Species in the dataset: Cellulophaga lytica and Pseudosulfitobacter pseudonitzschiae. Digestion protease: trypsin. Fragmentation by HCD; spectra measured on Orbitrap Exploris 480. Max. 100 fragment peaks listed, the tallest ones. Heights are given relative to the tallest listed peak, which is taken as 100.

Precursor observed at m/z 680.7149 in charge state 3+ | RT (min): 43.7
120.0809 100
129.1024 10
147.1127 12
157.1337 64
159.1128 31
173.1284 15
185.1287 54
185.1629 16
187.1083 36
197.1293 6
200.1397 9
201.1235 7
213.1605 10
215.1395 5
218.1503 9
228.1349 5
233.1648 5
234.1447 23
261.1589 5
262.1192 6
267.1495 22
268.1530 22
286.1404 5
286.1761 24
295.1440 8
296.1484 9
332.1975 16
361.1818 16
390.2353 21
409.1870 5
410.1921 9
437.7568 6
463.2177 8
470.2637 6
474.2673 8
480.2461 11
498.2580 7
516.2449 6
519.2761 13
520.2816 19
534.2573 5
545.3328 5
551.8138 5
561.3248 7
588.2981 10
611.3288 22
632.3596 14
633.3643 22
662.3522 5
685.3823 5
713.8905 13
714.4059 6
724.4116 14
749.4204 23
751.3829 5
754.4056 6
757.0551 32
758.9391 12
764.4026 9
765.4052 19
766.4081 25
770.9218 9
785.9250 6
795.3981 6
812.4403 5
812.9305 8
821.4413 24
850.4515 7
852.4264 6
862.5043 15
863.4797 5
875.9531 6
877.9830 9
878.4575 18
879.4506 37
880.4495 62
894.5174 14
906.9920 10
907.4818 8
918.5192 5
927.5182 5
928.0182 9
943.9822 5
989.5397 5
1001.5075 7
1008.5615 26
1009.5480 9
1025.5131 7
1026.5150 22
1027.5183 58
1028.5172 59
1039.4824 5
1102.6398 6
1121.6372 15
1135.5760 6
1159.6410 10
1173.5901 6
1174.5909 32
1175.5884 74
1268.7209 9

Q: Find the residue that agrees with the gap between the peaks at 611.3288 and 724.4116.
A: The gap comes to 113.0828. The residue that fits is leucine or isoleucine (L/I), residue mass 113.0841.

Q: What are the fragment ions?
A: 120.0809 immonium F, 159.1128 a2, 187.1083 b2, 286.1761 b3, 361.1818 y3, 474.2673 y4, 561.3248 y10^2, 611.3288 y5, 685.3823 y12^2, 713.8905 y13^2, 724.4116 y6, 754.4056 b8-H2O, 770.9218 y14^2, 812.4403 y15-H2O^2, 812.9305 y15-NH3^2, 821.4413 y15^2, 877.9830 y16^2, 894.5174 y8, 918.5192 y17-H2O^2, 927.5182 y17^2, 928.0182 y17^2 13C, 1008.5615 y9, 1121.6372 y10, 1268.7209 y11

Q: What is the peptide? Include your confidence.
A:
1. SVVLTNGTFLNGLIHIGER	99%

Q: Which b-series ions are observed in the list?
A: b2 and b3.